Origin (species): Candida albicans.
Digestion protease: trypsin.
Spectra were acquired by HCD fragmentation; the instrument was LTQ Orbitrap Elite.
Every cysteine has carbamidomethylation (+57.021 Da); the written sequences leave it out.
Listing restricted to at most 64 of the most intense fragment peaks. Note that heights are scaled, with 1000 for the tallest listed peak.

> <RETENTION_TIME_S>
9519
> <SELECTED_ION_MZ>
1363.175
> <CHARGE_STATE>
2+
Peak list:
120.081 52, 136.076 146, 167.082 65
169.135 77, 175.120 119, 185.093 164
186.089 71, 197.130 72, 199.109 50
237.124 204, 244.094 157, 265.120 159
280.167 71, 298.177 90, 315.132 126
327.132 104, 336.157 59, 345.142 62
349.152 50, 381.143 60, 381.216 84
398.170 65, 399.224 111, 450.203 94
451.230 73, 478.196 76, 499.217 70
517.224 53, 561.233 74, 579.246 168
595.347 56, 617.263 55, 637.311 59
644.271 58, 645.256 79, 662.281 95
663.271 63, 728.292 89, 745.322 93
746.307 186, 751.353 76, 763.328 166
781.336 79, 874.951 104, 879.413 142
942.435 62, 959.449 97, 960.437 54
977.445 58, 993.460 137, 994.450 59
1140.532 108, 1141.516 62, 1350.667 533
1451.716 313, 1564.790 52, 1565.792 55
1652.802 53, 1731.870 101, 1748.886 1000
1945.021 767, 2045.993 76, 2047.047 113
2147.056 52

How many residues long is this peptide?
Residues: 24.

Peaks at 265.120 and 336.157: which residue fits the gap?
The gap equals 71.037 and corresponds to alanine (A), which has a residue mass of 71.037.

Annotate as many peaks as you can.
immonium F: 120.081
immonium Y: 136.076
internal-PS-H2O: 167.082
internal-PV-CO: 169.135
y1+: 175.120
internal-PS: 185.093
internal-AN: 186.089
internal-PV: 197.130
internal-TP: 199.109
a2+: 237.124
internal-NE: 244.094
b2+: 265.120
internal-TPV-H2O: 280.167
internal-TPV: 298.177
internal-ANE: 315.132
internal-NET-H2O: 327.132
b3+: 336.157
internal-NET: 345.142
internal-YAN: 349.152
internal-PVPS: 381.216
internal-TTPV: 399.224
b4+: 450.203
y3+: 451.230
internal-YANE: 478.196
b5-H2O+: 561.233
b5+: 579.246
internal-PVPSIT: 595.347
y4+: 637.311
b6-H2O+: 662.281
b6-NH3+: 663.271
y5+: 751.353
b7-H2O+: 763.328
b7+: 781.336
y15++: 874.951
y7+: 879.413
b9-H2O+: 959.449
b9-NH3+: 960.437
b9+: 977.445
y8+: 993.460
y9+: 1140.532
y11+: 1350.667
y12+: 1451.716
y13+: 1564.790
y13+ M+1: 1565.792
y15-NH3+: 1731.870
y15+: 1748.886
y17+: 1945.021

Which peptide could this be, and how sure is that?
* TYANETTPVPSITPLFNGANWFER | firm, 99%